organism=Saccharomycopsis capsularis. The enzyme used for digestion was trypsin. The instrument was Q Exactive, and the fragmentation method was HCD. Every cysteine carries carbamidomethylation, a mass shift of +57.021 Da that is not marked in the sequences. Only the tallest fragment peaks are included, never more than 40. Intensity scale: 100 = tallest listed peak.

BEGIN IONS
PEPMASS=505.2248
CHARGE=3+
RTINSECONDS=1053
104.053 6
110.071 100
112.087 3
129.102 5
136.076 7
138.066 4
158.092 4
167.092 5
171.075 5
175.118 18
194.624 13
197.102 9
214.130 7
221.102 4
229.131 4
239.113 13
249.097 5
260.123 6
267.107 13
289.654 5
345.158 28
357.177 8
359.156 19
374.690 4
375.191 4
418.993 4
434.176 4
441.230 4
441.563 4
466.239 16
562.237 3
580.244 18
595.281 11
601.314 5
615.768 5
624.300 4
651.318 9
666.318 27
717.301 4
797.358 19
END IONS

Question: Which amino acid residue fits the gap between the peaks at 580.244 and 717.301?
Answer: The step is 137.057; histidine (H) has residue mass 137.059 and matches it.

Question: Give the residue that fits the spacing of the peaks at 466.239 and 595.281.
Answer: Taking the difference yields 129.042, in agreement with glutamate (E), residue mass 129.043.

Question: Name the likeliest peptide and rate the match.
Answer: HEQGAGHMAEGYAR - confident, 99%

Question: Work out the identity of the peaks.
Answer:
- 104.053: imm M
- 110.071: imm H
- 112.087: imm R-NH3
- 136.076: imm Y
- 158.092: y1-NH3
- 175.118: y1
- 229.131: y2-NH3
- 239.113: a2
- 249.097: b2-H2O
- 267.107: b2
- 359.156: b7^2+
- 434.176: b4-H2O
- 466.239: y4
- 562.237: b6-H2O
- 580.244: b6
- 595.281: y5
- 615.768: y12-NH3^2+
- 666.318: y6
- 717.301: b7
- 797.358: y7

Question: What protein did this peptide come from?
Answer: Acetolactate synthase (DASC09_028920, A0AAV5QLR7, Saccharomycopsis crataegensis), residues 127 to 140.